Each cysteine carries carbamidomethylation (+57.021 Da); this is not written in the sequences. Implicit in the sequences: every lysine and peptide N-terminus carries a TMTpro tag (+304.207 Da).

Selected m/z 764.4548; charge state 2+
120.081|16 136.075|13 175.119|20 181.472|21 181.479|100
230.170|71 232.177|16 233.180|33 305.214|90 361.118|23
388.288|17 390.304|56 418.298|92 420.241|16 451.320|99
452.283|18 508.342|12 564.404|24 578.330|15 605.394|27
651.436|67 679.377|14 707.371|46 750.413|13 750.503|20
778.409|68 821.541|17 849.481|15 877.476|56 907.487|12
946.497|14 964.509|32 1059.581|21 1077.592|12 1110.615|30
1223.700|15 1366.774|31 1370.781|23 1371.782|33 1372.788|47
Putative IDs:
1. ICEAVSLK [secure]
Molecular formula: C55[13C]14H120N12[15N]4O19S
Mass error: -2.4 ppm
Intensity explained: 60%
Backbone bonds with an ion: 7 of 7
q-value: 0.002
Order not fixed by the main ion series: none
Marked peaks:
305.21 → intact tag
361.12 → internal-CEA
390.30 → a1
418.30 → b1
451.32 → y1
564.40 → y2
578.33 → b2
651.44 → y3
679.38 → a3
707.37 → b3
750.41 → a4
750.50 → y4
778.41 → b4
821.54 → y5
849.48 → a5
877.48 → b5
946.50 → b6-H2O
964.51 → b6
1059.58 → b7-H2O
1077.59 → b7
1110.62 → y7

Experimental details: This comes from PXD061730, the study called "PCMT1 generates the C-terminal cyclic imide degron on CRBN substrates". Organisms in this study: Homo sapiens and Mus musculus. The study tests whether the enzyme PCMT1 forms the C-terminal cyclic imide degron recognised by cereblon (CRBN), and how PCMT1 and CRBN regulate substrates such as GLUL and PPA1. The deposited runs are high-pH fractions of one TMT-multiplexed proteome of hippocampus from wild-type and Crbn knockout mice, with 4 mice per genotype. The sample: run type: fraction series; material: hippocampus; tmt channels: wild type and Crbn knockout mice (4 each); fraction: 14. The peptides result from digestion with trypsin. MS2 spectra: HCD, acquired on Orbitrap Eclipse.